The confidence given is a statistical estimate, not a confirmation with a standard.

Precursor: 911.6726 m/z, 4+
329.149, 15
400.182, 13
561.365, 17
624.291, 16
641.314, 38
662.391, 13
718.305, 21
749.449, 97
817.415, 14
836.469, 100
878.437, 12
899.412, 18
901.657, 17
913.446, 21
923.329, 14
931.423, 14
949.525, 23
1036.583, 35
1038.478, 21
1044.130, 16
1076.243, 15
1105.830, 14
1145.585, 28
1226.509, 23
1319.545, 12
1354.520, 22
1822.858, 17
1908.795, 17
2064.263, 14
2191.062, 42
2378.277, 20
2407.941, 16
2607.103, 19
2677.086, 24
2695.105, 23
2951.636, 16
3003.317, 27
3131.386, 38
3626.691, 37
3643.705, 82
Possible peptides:
  VDNALQSGNSQESVTEQDSKDSTYSLSSTLTLSK + an aluminium ion in place of three protons (+23.958 Da) (site open) | 0.40
Observed mass: 3642.661 Da
Matched peaks:
836.469: y8
749.449: y7
2191.062: y20
3131.386: y29
641.314: b6
1036.583: y10
1145.585: y21^2+
3003.317: y28
2677.086: b25-H2O
2695.105: b25
1354.520: b13
899.412: b9
1908.795: b18-H2O
561.365: y5
624.291: b6-NH3
329.149: b3
1105.830: y31^3+
400.182: b4

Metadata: Sample source (organism): Homo sapiens. Sample conditions: material: esophageal biopsy. The peptides come from proteins digested with trypsin. Data were collected on timsTOF Pro 2.